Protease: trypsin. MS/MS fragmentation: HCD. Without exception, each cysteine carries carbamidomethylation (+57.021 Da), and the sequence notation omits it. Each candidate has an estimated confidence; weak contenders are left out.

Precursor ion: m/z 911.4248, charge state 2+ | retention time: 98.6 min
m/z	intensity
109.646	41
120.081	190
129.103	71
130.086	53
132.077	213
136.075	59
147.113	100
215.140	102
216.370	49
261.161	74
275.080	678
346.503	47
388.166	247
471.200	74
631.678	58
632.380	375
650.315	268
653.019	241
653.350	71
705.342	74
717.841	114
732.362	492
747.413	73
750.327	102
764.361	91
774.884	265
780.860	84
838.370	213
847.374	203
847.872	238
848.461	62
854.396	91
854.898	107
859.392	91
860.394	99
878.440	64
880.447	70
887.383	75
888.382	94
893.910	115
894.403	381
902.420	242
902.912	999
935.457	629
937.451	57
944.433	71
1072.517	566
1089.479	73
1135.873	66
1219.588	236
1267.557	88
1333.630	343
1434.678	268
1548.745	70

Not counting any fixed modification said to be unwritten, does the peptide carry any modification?
No modification to report.

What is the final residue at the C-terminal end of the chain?
Lysine (K).

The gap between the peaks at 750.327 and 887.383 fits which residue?
The interval measures 137.056 and matches histidine (H), residue mass 137.059.

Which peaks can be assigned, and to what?
ion	m/z
y1 +K	147.11
y5	632.38
y6 +D	747.41
y7 +M	878.44
y8 +G	935.46
y9 +H	1072.52
y10 +F	1219.59
y11 +N	1333.63
y12 +T	1434.68
y12++	717.84
y14++ +CL	854.40
b2 +NC	275.08
b3 +L	388.17
b6 +TNF	750.33
b7 +H	887.38
b13++	780.86
b14++ +D	838.37
y1-H2O	129.10
y1-NH3	130.09
b4-H2O	471.20
a7	859.39
p-H2O++	902.42
p-NH3++	902.91
int. LT	215.14
imm(F)	120.08
y14++ isotope	854.90
a7 isotope	860.39

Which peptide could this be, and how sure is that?
1. NCLTNFHGMDLTRDK [99%]

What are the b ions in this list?
b2, b3, b6, b7, b13 and b14.

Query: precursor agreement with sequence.
That is an error of +2.9 ppm, since the calculated m/z is 911.4222.

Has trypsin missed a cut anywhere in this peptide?
Missed cleavages: 1; C-terminal to R13.

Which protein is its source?
Small ribosomal subunit protein eS1 (RPS3A, P61247), residues 95 to 109.